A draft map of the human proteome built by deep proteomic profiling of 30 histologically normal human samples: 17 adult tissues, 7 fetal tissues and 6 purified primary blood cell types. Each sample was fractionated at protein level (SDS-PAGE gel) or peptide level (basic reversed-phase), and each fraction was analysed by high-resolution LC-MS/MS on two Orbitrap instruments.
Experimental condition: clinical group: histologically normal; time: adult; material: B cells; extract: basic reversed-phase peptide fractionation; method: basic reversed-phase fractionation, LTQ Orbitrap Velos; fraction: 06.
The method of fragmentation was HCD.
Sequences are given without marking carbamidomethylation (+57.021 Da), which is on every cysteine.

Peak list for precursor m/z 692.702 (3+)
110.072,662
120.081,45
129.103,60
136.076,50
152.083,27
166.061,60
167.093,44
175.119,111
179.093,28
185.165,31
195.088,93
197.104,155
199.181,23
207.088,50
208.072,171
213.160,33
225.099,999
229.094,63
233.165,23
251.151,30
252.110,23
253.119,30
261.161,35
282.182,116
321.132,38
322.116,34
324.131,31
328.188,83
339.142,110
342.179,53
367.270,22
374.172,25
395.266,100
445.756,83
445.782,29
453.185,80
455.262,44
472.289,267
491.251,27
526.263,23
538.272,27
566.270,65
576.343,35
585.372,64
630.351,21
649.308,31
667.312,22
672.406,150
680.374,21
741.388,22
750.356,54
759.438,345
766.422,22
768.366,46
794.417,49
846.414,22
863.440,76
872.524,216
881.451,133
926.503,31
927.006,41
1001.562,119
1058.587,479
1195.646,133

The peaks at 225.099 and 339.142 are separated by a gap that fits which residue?
Gap of 114.043 observed, consistent with residue mass 114.043 for asparagine (N).

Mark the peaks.
- 110.072: immonium H
- 167.093: HG-CO internal
- 175.119: y1
- 195.088: HG internal
- 197.104: a2
- 207.088: b2-H2O
- 225.099: b2
- 229.094: NN internal
- 251.151: LH internal
- 252.110: HN internal
- 321.132: b3-H2O
- 322.116: b3-NH3
- 324.131: HGE internal
- 339.142: b3
- 342.179: NNL internal
- 453.185: b4
- 455.262: y4-NH3
- 472.289: y4
- 538.272: b10(2+)
- 566.270: b5
- 585.372: y5
- 649.308: b6-H2O
- 667.312: b6
- 672.406: y6
- 750.356: b7-H2O
- 759.438: y7
- 768.366: b7
- 863.440: b8-H2O
- 872.524: y8
- 881.451: b8
- 926.503: y17(2+)
- 927.006: y17(2+) iso1
- 1001.562: y9
- 1058.587: y10
- 1195.646: y11

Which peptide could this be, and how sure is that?
#1 SHNNLTTLHGELSSLPSLR - 0.99

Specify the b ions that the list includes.
b2, b3, b4, b5, b6, b7, b8 and b10.

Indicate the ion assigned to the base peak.
The peak at m/z 225.099 is the ion b2, which here means the first 2 residues (SH), charge 1+.

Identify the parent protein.
Protein flightless-1 homolog (FLII, Q13045), residues 64 to 82.